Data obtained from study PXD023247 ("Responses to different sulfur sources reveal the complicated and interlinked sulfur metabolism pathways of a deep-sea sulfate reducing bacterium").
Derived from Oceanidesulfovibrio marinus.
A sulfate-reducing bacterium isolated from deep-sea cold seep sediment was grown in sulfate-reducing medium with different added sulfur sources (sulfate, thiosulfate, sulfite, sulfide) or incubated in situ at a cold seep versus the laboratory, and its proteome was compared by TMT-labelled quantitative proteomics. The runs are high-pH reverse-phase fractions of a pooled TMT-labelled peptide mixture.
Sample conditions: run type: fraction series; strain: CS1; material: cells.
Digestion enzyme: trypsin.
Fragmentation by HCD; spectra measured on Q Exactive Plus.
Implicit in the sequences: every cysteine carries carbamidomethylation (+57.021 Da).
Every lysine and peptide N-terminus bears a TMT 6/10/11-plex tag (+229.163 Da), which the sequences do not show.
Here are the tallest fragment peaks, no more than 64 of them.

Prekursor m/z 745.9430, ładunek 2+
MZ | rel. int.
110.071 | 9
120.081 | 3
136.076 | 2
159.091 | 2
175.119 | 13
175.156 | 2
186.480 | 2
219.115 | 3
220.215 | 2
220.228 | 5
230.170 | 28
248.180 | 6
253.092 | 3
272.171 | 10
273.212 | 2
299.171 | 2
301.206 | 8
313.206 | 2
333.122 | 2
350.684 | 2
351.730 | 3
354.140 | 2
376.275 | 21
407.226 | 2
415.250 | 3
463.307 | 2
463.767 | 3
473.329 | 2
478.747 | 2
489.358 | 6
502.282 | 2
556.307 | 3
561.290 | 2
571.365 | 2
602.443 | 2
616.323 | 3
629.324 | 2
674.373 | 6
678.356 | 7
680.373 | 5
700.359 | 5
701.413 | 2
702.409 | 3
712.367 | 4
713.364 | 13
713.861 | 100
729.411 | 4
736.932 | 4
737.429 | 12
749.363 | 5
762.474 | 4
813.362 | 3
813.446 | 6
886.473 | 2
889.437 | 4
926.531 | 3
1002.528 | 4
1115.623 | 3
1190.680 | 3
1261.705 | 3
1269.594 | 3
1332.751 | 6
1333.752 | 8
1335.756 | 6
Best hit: ANSNLCILK (99%)
Modifications: only the fixed ones | Molecular formula: C59[13C]8H117N15[15N]2O18S | Monoisotopic mass: 1489.8692 Da | Precursor mass error: +1.5 ppm | Matched intensity: 29% | Organism: Oceanidesulfovibrio marinus | Observed mass: 1489.871 Da | Order not shown by the fragments: none
Peak annotations:
  376.275 y1
  489.358 y2
  602.443 y3
  762.474 y4
  1190.680 y8
  301.206 b1
  415.250 b2
  502.282 b3
  616.323 b4
  729.411 b5
  889.437 b6
  1002.528 b7
  1115.623 b8
  273.212 a1
  701.413 a5
  736.932 precursor-H2O++
  737.429 precursor-NH3++
  230.170 intact tag